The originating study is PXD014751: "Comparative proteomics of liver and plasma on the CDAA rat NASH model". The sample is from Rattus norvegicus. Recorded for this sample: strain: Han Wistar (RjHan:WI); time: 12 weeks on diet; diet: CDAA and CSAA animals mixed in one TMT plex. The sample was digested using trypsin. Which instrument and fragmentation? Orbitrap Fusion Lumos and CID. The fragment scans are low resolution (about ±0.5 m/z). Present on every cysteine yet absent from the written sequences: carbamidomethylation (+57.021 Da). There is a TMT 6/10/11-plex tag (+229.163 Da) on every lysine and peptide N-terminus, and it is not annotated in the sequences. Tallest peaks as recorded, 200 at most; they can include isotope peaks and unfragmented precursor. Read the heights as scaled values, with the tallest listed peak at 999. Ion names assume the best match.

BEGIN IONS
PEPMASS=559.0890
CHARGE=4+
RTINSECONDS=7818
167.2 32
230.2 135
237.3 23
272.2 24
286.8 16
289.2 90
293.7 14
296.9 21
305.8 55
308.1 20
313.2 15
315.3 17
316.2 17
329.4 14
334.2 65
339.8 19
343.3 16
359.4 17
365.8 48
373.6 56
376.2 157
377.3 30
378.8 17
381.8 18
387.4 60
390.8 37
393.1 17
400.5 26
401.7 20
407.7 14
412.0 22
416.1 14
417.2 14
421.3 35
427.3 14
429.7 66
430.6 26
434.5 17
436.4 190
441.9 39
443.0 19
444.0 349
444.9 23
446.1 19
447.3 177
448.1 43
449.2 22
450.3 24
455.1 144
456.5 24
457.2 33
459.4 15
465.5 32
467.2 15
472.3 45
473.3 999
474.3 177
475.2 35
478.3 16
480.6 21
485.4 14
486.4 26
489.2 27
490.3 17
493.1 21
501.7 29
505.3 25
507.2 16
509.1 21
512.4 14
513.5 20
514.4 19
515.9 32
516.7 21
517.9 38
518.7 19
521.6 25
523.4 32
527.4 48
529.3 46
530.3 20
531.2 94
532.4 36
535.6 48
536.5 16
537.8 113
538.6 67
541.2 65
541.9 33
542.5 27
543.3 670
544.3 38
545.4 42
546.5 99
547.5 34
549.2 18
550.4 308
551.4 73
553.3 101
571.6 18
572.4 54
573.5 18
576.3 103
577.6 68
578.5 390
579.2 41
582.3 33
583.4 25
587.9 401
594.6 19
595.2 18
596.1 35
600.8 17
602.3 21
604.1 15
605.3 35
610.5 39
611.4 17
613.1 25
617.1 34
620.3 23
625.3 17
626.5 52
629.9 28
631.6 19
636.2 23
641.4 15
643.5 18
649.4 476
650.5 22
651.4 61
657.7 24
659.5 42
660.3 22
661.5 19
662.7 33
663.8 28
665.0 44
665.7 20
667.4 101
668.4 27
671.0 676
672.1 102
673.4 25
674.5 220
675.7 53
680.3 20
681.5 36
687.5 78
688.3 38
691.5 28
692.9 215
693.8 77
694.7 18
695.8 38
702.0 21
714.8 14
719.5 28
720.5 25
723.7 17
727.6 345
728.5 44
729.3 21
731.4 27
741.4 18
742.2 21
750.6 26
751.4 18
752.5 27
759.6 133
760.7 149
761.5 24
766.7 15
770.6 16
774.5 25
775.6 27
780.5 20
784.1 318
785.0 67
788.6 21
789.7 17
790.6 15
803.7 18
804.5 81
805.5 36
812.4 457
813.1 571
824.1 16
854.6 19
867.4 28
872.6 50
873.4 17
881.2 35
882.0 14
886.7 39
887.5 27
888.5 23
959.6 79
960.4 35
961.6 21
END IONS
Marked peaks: 376.2 y1 +K; 473.3 y2 +P; 610.5 y3 +H; 667.4 y4 +G; 447.3 y6^2 +LL; 674.5 y10^2; 886.7 b3 +KWI; 444.0 b3^2; 671.0 b7^2; 727.6 b8^2 +L; 784.1 b9^2 +L; 812.4 b10^2 +G; 587.9 b11^3 +H; 649.4 y4-18; 553.3 y8-17^2 or y8-18^2; 377.3 y1 13C; 474.3 y2 13C; 611.4 y3 13C; 650.5 y4-18 13C; 668.4 y4 13C; 887.5 b3 13C
Suggested sequence: KWIPQNDLLGHPK, 35%; or KWLPQNDLLGHPK, 30%; or KWLPQNDILGHPK, 30%
Observed mass: 2232.327 Da